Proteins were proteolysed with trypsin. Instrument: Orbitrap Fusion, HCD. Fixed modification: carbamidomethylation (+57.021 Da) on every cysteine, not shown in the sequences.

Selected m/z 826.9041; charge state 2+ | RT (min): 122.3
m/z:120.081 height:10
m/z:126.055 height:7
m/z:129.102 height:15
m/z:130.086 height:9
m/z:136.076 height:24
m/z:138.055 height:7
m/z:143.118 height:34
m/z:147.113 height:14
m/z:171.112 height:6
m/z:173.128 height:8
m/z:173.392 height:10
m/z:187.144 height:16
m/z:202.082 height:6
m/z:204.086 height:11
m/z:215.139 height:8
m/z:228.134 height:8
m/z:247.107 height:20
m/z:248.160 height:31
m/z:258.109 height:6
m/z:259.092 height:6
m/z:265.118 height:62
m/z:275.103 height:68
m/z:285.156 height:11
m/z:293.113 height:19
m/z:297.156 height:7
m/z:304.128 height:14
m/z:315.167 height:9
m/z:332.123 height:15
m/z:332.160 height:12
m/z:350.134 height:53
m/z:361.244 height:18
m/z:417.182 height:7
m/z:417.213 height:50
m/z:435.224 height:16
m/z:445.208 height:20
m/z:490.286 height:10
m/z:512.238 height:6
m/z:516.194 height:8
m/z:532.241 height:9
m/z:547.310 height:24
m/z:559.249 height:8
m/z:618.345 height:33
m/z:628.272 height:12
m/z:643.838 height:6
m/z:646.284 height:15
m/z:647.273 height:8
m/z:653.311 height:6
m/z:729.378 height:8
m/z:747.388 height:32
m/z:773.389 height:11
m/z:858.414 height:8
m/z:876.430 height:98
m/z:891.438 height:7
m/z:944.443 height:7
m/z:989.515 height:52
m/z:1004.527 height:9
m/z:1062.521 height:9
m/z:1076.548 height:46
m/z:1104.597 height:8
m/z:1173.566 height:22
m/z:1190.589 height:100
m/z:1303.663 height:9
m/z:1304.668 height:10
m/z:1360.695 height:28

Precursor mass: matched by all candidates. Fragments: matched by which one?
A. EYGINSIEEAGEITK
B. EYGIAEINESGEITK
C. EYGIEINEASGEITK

A; EYGINSIEEAGEITK.

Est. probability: 99%
Peak annotations: 129.102: y1-H2O, 130.086: y1-NH3, 136.076: imm(Y), 143.118: int GI-CO, 147.113: y1, 171.112: int GI, 187.144: int IT-CO, 202.082: int NS, 215.139: int IT, 228.134: int IN, 248.160: y2, 258.109: int EAG, 259.092: int EE, 265.118: a2, 275.103: b2-H2O, 285.156: int GIN, 293.113: b2, 297.156: int INS-H2O, 315.167: int INS, 332.123: b3-H2O, 350.134: b3, 361.244: y3, 445.208: b4-H2O, 490.286: y4, 547.310: y5, 559.249: b5-H2O, 618.345: y6, 646.284: b6-H2O, 729.378: y7-H2O, 747.388: y7, 858.414: y8-H2O, 876.430: y8, 989.515: y9, 1076.548: y10, 1173.566: y11-NH3, 1190.589: y11, 1303.663: y12, 1304.668: y12 iso1, 1360.695: y13